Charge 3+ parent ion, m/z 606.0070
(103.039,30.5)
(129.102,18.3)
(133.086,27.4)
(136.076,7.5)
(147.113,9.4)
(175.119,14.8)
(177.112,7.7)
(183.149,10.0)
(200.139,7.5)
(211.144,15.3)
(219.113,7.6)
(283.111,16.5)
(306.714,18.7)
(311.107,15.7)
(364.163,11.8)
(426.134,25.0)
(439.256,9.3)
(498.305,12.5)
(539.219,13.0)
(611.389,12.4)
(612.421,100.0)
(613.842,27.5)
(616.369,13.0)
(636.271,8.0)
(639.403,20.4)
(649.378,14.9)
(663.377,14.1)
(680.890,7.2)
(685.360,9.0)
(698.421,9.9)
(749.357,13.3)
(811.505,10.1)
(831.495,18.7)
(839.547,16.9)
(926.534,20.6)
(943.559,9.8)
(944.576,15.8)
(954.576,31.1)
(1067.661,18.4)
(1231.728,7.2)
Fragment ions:
136.08  imm(Y)
175.12  y1
183.15  internal LP-CO
200.14  y3-NH3^2+
211.14  internal LP
283.11  a2
306.71  y5^2+
311.11  b2
426.13  b3
439.26  internal DLPL
539.22  b4
612.42  y5
636.27  b5
639.40  y11^2+
685.36  b6-CH4SO
749.36  b6
839.55  y7
954.58  y8
1067.66  y9
Peptide: M(+15.99)YDLPLIDNLPVIKR, almost certain
Modified residues: oxidation on M1
Matched intensity: 55%
Precursor neutral mass: 1814.999 Da
Order not shown by the fragments: M1-Y2, N9-L10, P11-K14

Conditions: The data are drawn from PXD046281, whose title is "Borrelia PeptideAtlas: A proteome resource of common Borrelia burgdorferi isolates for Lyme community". Taxonomy: Borreliella burgdorferi. Sample details: run type: fraction series; strain: B31-5A4; extract: total proteome, high pH reversed-phase fractionation; fraction: fraction 10.